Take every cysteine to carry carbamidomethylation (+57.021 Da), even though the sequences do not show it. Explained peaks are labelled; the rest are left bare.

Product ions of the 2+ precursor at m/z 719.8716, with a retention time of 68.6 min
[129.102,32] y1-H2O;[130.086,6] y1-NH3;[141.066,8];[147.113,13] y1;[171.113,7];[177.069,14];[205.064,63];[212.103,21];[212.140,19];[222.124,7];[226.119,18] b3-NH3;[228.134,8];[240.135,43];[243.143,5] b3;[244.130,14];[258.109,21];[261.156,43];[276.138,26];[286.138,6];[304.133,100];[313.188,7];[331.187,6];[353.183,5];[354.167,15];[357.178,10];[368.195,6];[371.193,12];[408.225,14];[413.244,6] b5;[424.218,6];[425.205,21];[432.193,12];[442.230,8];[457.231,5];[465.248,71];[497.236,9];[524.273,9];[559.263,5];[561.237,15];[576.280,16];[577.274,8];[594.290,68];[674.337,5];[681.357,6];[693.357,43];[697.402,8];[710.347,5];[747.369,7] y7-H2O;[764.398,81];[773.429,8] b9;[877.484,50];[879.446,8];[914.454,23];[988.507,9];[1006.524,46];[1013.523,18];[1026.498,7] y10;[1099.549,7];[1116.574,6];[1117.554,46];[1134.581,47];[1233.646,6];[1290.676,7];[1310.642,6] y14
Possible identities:
1) KGGGLFGGVMESTAK (highly likely, 90%)
Mods: none | Elemental formula: C62H103N17O20S | Monoisotopic mass: 1437.7286 Da | Bond coverage: 5 of 14 | Source protein: Peptidase M41 FtsH extracellular domain-containing protein (g.2611, A0A1B6FCD8) | Position in protein: 284-298 | Measured neutral mass: 1437.729 Da | Order taken from the database: G4-L5, F6-V9, M10-A14
Likely interfering peptide: M[+15.9949]GVQEIAVEGFNK/2 at m/z 719.36, with b2 205.064, y2 261.156, b3 304.133, y3 408.225, b4 432.193, y4 465.248, y5 594.290, y6 693.357, y7 764.398, y9 1006.524, y10 1134.581, y11 1233.646, y12 1290.676

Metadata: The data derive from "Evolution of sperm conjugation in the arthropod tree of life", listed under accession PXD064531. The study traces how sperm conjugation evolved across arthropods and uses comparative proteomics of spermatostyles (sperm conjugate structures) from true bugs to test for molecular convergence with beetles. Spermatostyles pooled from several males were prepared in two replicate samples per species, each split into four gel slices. Sample conditions: organism: Cuerna striata; material: spermatostyles (pooled from several males); extract: SDS-PAGE gel slice, in-gel tryptic digest; fraction: gel slice 2. Proteolysis was carried out with trypsin. Measurements were performed with Orbitrap Fusion Lumos as the instrument.